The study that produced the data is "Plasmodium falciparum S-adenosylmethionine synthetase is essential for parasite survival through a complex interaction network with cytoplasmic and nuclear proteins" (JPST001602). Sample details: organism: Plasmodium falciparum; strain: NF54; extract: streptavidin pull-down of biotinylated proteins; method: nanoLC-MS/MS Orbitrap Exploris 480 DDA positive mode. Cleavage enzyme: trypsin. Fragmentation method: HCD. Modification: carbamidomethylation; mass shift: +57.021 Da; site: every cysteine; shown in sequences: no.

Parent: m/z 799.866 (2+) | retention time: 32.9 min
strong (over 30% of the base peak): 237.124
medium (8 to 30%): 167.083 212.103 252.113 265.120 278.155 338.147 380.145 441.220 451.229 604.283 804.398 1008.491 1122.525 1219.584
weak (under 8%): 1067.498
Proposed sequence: TYDPNGFSLYYMK 99%
Modifications: none
Monoisotopic mass: 1597.7123 Da
Intensity explained: 85%
Bond coverage: 8 of 12
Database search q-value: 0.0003
Observed mass: 1597.717 Da
Order taken from the database: T1-Y2, G6-F7, S8-L9, M12-K13
Peak assignments: 212.103 internal-PN, 237.124 a2, 265.120 b2, 278.155 y2, 380.145 b3, 441.220 y3, 604.283 y4, 804.398 y6, 1008.491 y8, 1122.525 y9, 1219.584 y10